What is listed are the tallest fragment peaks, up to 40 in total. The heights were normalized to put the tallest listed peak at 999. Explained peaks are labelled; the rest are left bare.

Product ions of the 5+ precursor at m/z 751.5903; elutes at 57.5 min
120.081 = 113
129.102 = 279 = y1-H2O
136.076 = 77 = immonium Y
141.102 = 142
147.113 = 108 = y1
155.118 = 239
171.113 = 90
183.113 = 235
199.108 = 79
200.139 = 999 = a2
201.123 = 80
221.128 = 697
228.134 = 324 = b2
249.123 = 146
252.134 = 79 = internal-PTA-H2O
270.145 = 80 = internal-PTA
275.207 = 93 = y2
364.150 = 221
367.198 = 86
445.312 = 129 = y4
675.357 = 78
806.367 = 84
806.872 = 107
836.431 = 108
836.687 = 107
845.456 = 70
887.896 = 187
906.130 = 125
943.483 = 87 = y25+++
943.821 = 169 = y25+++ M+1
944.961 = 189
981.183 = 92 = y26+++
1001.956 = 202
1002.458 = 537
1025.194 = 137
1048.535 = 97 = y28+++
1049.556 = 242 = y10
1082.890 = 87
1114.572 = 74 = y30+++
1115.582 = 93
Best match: NIANPTAMLLSASNMLRHLNLEYHSSMIADAVKK, probable
Mods: none | Calculated mass: 3752.9164 Da | Bonds covered: 9 of 33

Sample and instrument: Species of origin: Homo sapiens. For digestion, trypsin was used. How were the ions fragmented? By HCD.